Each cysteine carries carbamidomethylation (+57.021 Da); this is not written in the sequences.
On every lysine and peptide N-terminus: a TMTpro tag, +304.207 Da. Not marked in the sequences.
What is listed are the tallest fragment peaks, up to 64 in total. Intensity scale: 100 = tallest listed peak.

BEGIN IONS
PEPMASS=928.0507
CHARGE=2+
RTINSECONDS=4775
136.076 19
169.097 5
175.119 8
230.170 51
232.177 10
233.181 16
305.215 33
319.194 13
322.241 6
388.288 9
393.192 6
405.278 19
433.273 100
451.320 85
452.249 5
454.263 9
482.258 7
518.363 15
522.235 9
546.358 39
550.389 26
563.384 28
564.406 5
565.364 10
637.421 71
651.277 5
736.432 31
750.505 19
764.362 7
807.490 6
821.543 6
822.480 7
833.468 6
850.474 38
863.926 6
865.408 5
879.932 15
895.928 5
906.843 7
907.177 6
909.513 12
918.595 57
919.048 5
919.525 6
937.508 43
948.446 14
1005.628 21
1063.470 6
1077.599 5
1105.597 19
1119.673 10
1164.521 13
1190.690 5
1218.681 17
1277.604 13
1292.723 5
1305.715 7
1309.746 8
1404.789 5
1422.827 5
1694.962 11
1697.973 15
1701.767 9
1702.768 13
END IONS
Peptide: QIW(kyn)NSPAISVK
Confidence: 90%
Modifications: oxidation to kynurenine on W3 | Chemical formula: C72[13C]14H141N17[15N]4O23 | Share of listed intensity explained: 65% | Bonds covered: 10 of 10 | Neutral mass: 1854.087 Da | Stretches of unproven order: none
Ions assigned: 169.097: internal-PA, 305.215: tag ion, 405.278: a1, 433.273: b1, 451.320: y1, 518.363: a2, 546.358: b2, 550.389: y2, 637.421: y3, 736.432: b3, 750.505: y4, 821.543: y5, 822.480: a4, 850.474: b4, 909.513: a5, 918.595: y6, 919.048: prec-H2O^2+, 937.508: b5, 1005.628: y7, 1077.599: a7, 1105.597: b7, 1119.673: y8, 1190.690: a8, 1218.681: b8, 1292.723: y9-NH3, 1305.715: b9, 1309.746: y9, 1404.789: b10, 1422.827: y10

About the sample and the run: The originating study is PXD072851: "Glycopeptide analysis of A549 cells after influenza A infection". Proteins were proteolysed with trypsin. Fragmentation by HCD.